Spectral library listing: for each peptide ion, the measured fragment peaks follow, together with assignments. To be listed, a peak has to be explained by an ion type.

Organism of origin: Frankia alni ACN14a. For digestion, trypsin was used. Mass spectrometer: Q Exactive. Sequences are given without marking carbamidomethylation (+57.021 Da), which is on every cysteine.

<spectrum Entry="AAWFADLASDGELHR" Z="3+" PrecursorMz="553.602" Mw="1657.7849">
<productMz>115.0870 120.0811 143.0816 157.1338 159.0917 175.1190 185.1284 187.0706 191.1182 201.1239 219.1125 229.1191 230.1268 251.1501 258.1236 300.1551 312.1777 329.1609 334.1393 363.6778 371.1903 407.1963 425.2622 442.7157 447.2220 499.2526 520.2195 556.7703 592.2924 665.8226 726.3562 795.3715 813.3861 866.4145 884.4230 997.5085 1112.5338 1183.5740</productMz>
<RelativeIntensity>18 36 13 6 100 20 7 3 11 13 9 7 4 11 7 13 8 9 25 3 3 8 10 9 3 4 3 5 6 6 20 4 56 5 43 9 12 8</RelativeIntensity>
<ion>"a2" "F immonium" "b2" "int. LA-CO" "W immonium" "y1" "int. LA" "int. AD" "int. FA-CO" "int. DL-CO" "int. FA" "int. DL" "int. AW-CO" "int. LH" "int. AW" "int. ADL" "y2" "b3" "int. FAD" "y6 2+" "int. ADLA" "y7 2+" "y3" "y8 2+" "int. FADL" "y9 2+" "int. WFAD" "y10 2+" "y11 2+" "y12 2+" "y6" "y7-H2O" "y7" "y8-H2O" "y8" "y9" "y10" "y11"</ion>
</spectrum>
Reliability: 0.99